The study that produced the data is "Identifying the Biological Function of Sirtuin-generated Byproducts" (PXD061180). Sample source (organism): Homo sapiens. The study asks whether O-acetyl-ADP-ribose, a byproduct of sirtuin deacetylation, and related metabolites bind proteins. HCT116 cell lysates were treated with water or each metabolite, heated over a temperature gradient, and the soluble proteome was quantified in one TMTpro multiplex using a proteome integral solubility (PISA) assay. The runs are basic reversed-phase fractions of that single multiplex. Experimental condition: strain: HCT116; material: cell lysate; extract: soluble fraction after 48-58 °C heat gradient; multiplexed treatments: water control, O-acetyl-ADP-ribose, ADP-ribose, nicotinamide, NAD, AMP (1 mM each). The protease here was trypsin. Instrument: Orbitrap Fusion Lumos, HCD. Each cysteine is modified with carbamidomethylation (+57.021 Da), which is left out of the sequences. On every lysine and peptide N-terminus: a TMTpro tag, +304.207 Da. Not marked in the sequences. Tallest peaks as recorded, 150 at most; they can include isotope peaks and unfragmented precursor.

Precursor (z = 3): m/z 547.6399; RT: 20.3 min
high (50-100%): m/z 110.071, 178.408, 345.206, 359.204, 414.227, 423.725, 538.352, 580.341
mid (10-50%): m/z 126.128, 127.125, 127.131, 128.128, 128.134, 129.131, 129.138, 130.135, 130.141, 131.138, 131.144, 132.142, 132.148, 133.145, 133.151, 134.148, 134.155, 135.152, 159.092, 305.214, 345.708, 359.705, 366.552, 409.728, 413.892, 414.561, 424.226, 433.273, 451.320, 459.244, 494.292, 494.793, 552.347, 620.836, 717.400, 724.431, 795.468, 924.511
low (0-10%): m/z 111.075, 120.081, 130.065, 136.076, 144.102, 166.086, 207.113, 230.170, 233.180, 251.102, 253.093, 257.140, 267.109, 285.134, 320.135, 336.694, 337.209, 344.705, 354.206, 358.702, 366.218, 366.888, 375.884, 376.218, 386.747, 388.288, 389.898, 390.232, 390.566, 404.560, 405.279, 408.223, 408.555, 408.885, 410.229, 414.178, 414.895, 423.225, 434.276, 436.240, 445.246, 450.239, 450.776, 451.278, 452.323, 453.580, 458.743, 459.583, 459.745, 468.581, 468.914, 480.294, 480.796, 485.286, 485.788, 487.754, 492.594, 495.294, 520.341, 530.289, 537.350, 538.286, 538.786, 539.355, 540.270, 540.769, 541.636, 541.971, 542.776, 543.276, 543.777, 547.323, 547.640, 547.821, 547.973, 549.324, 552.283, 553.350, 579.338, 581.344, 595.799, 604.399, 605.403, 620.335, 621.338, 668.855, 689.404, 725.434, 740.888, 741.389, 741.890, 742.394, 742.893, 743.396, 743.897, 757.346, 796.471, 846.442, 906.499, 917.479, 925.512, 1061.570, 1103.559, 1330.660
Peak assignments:
mz,ion
451.320,y1 +K
538.352,y2 +S
724.431,y3 +W
795.468,y4 +A
924.511,y5 +E
1061.570,y6 +H
433.273,b1 +Q
580.341,b2 +F
717.400,b3 +H
359.204,b3²⁺
846.442,b4 +E
423.725,b4²⁺
917.479,b5 +A
459.244,b5²⁺
1103.559,b6 +W
552.283,b6²⁺
595.799,b7²⁺ +S
520.341,y2-H2O
354.206,y3-NH3²⁺
906.499,y5-H2O
450.239,b5-H2O²⁺
543.276,b6-H2O²⁺
405.279,a1
552.347,a2
689.404,a3
541.636,parent-H2O³⁺
547.640,parent³⁺
257.140,int FH-CO
267.109,int HE
285.134,int FH
414.178,int FHE
110.071,Imm-H
120.081,Imm-F
159.092,Imm-W
305.214,cleaved tag
126.128,reporter ion
127.125,reporter ion
127.131,reporter ion
128.128,reporter ion
128.134,reporter ion
129.131,reporter ion
129.138,reporter ion
130.135,reporter ion
130.141,reporter ion
131.138,reporter ion
131.144,reporter ion
132.142,reporter ion
132.148,reporter ion
133.145,reporter ion
133.151,reporter ion
134.148,reporter ion
134.155,reporter ion
135.152,reporter ion
111.075,Imm-H 13C
359.705,b3²⁺ 13C
424.226,b4²⁺ 13C
434.276,b1 13C
452.323,y1 13C
459.745,b5²⁺ 13C
539.355,y2 13C
541.971,parent-H2O³⁺ 13C
543.777,b6-H2O²⁺ 13C
547.973,parent³⁺ 13C
553.350,a2 13C
581.344,b2 13C
725.434,y3 13C
796.471,y4 13C
925.512,y5 13C
Candidates:
1) QFHEAWSK (confidence 0.99)
Modified residues: only the fixed ones
Mass error: +0.7 ppm
Intensity explained: 65%
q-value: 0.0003
Protein's organism: Homo sapiens
Neutral mass: 1639.898 Da